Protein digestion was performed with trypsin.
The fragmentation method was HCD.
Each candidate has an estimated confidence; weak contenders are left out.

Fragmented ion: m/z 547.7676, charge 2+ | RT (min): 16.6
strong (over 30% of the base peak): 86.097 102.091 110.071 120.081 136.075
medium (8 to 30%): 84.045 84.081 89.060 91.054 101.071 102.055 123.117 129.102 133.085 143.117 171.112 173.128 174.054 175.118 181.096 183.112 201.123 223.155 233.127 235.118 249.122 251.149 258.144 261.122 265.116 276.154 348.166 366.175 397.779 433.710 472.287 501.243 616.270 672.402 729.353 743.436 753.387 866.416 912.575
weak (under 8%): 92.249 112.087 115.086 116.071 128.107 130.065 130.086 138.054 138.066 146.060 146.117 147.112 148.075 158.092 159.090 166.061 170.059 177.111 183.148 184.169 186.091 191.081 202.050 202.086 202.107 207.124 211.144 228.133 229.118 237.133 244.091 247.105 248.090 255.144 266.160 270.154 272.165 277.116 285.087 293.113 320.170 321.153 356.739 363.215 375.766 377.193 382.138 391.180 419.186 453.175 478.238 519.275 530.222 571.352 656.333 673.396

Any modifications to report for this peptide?
No modifications to list.

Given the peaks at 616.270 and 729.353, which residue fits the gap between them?
gap=113.083; residue=leucine or isoleucine (L/I); residue mass=113.084

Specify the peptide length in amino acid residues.
Length: 8 residues.

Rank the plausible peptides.
EVHLDYYR (very likely)

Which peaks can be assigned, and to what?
{"84.045": "E-H2O immonium", "86.097": "L/I immonium", "102.055": "a1", "110.071": "H immonium", "112.087": "R-NH3 immonium", "136.075": "Y immonium", "158.092": "y1-NH3", "175.118": "y1", "201.123": "a2", "229.118": "b2", "320.170": "y2-H2O", "321.153": "y2-NH3", "348.166": "b3-H2O", "366.175": "b3", "433.710": "y6^2", "501.243": "y3", "616.270": "y4", "729.353": "y5", "866.416": "y6"}